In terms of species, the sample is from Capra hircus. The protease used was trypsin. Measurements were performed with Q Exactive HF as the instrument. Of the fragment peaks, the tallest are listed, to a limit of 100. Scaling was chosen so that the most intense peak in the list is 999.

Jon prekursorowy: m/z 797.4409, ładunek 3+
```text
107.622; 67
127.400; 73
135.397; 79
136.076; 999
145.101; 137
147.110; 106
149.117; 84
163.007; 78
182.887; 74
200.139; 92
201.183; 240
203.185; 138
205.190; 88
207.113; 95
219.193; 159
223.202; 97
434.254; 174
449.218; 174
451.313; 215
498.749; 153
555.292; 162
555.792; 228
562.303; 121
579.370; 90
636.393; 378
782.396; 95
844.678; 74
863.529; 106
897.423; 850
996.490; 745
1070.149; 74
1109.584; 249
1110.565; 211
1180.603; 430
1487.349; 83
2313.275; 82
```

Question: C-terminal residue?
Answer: It is lysine (K).

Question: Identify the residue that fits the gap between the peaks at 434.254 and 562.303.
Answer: A gap of 128.049 fits glutamine (Q), residue mass 128.059.

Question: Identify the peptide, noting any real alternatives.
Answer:
* (itraq8)-EQGYDVIAYLANIGQK(itraq8) (0.99)

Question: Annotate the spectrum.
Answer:
136.076	Imm-Y
434.254	b1
451.313	y1
562.303	b2
579.370	y2
636.393	y3
782.396	b4
863.529	y5
897.423	b5
996.490	b6
1109.584	b7
1180.603	b8

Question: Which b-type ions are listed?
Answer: b1, b2, b4, b5, b6, b7 and b8.

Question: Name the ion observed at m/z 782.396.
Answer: That peak, m/z 782.396, is b4: the first 4 residues (EQGY), charge 1+.

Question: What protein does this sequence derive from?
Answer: Argininosuccinate synthase (ASS1, A0A8C2SKW1), residues 26 to 41 (not unique: other genes encoding it, 1).